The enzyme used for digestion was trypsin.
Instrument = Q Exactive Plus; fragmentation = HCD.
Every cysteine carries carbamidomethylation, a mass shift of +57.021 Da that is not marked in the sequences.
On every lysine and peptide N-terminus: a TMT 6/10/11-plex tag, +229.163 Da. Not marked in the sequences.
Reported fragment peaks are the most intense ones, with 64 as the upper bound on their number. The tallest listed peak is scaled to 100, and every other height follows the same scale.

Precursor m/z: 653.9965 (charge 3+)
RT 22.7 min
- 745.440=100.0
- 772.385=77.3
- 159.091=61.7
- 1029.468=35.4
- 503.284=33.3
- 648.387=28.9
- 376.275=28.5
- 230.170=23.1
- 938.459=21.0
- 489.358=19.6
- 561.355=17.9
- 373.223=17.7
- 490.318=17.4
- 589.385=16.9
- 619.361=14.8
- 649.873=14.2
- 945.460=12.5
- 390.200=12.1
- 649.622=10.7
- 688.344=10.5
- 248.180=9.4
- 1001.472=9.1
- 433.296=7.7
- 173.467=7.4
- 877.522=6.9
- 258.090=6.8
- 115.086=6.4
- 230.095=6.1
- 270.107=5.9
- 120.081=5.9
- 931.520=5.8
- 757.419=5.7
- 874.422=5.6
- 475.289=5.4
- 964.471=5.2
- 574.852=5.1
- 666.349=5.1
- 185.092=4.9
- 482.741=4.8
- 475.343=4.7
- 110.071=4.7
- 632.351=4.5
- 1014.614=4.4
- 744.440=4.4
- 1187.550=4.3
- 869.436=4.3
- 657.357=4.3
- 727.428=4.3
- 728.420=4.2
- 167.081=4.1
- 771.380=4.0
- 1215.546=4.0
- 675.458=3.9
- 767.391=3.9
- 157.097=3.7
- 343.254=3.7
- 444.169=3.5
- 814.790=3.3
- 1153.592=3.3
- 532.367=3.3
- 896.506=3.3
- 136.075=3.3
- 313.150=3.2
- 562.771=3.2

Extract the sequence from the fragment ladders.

From precursor m/z 653.9965 and charge 3+, the neutral mass comes to 1958.968 Da.

y ions, from the C-terminus, starting at water plus a proton (19.018):
y1 376.275: +357.257 = K(+229.16)
y2 490.318: +114.043 = N
y3 561.355: +71.037 = A
y4 648.387: +87.032 = S
y5 745.440: +97.053 = P
y6 931.520: +186.080 = W
From the last y ion to the whole peptide (MH+): 1028.45 = a gap (residues unknown)

b ions in order from the N-terminus, measured from a proton (1.007):
b1 390.200: +389.193 = C(+57.02) with the terminal +229.16
b2 503.284: +113.084 = L/I
b4 657.357: +154.073 = a gap that may be G + P (this step gives no order)
b5 772.385: +115.028 = D
b6 869.436: +97.051 = P
b7 1029.468: +160.032 = C(+57.02)
b8 1215.546: +186.078 = W

What the steps support is CL[154.073]DPCWPSANK; they leave the rest open. Each L may be isoleucine.

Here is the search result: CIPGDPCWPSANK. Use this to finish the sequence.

Gap 154.073 -> PG (154.074)
Calculated mass 1958.975 Da; observed 1958.968 Da.

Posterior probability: 99%
Peak annotations:
ion	m/z
y5	745.440
b5	772.385
immonium W	159.091
b7	1029.468
b2	503.284
y4	648.387
y1	376.275
cleaved tag	230.170
y3	561.355
y5 2+	373.223
y2	490.318
b1	390.200
a7	1001.472
int(PC)	258.090
int(PC-CO)	230.095
int(PGD)	270.107
y6	931.520
a2	475.289
int(PS)	185.092
a8	1187.550
b6	869.436
b4	657.357
y5-H2O	727.428
y5-NH3	728.420
int(PS-H2O)	167.081
b8	1215.546
int(PS-CO)	157.097
int(PCW)	444.169